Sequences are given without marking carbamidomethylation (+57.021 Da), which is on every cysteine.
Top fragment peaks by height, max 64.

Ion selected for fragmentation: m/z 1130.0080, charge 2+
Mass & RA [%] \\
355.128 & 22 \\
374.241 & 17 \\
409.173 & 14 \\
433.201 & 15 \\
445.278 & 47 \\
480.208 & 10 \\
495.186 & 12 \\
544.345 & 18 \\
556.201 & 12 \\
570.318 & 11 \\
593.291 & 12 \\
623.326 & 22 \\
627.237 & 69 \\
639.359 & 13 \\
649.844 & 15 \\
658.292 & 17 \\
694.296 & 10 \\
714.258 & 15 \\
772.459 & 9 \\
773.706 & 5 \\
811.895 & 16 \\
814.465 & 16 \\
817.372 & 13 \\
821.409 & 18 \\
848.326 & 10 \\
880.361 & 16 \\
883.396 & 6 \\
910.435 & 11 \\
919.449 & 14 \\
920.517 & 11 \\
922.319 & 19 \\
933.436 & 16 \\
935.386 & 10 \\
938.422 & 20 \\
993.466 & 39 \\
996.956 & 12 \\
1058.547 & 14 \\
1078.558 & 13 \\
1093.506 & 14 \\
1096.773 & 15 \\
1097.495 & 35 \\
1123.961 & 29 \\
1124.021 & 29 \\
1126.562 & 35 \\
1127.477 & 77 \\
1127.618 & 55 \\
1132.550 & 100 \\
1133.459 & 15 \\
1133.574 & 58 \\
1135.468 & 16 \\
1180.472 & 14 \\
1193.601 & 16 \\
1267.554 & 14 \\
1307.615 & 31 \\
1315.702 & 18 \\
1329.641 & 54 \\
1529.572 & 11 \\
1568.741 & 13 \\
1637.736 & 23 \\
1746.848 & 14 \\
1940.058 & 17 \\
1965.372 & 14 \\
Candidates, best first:
1. HANGENAWTGIDGNTGAIADM(ox)K (0.85)
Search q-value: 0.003
Neutral mass: 2258.001 Da
Residues the ladder does not order: H1-A7, T9-D12, G13-A17, D20-K22
Peak assignments: y10 at 993.466, b8 at 880.361, y3 at 409.173, y5 at 593.291, b7 at 694.296, y4 at 480.208

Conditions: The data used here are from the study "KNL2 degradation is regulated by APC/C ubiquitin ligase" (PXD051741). Sample: Arabidopsis thaliana. Experimental condition: extract: IgG bead affinity purification, in-gel tryptic digest. Enzyme: trypsin. The mass spectrometer was maXis.